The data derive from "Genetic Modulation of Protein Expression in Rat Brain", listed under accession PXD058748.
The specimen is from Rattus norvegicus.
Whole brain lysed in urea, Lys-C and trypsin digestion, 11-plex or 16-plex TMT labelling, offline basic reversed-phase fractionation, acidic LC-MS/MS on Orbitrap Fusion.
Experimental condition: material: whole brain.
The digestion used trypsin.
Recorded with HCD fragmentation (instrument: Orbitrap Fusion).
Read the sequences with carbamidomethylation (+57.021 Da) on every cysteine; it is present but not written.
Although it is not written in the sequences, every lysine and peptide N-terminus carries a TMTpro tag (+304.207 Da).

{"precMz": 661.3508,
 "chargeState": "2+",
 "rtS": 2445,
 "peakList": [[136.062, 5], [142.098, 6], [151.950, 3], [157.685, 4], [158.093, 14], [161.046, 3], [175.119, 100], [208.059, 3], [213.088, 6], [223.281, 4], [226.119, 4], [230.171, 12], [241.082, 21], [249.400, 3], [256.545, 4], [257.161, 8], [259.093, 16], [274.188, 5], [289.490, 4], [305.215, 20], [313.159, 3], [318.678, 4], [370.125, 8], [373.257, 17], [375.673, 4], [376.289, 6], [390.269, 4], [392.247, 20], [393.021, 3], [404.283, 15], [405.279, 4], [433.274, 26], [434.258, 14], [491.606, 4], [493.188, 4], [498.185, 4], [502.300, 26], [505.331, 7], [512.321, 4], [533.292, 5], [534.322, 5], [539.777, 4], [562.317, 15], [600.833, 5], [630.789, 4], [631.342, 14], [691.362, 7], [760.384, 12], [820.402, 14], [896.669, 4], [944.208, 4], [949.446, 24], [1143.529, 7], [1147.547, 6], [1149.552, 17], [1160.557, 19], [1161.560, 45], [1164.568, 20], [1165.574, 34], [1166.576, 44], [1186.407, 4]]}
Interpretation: QEEEEVVR, probability 0.99
Modifications: only the fixed ones
Chemical formula: C49[13C]7H93N13[15N]2O21
Share of listed intensity explained: 42%
Backbone bonds with an ion: 7 of 7
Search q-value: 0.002
Protein: YTH domain-containing family protein (Ythdf1, F7F2Q6)
Location: 570-577
Fragment ions: 158.093 -> y1-NH3, 175.119 -> y1, 257.161 -> y2-NH3, 274.188 -> y2, 305.215 -> intact tag, 373.257 -> y3, 405.279 -> a1, 433.274 -> b1, 502.300 -> y4, 534.322 -> a2, 562.317 -> b2, 631.342 -> y5, 691.362 -> b3, 760.384 -> y6, 820.402 -> b4, 949.446 -> b5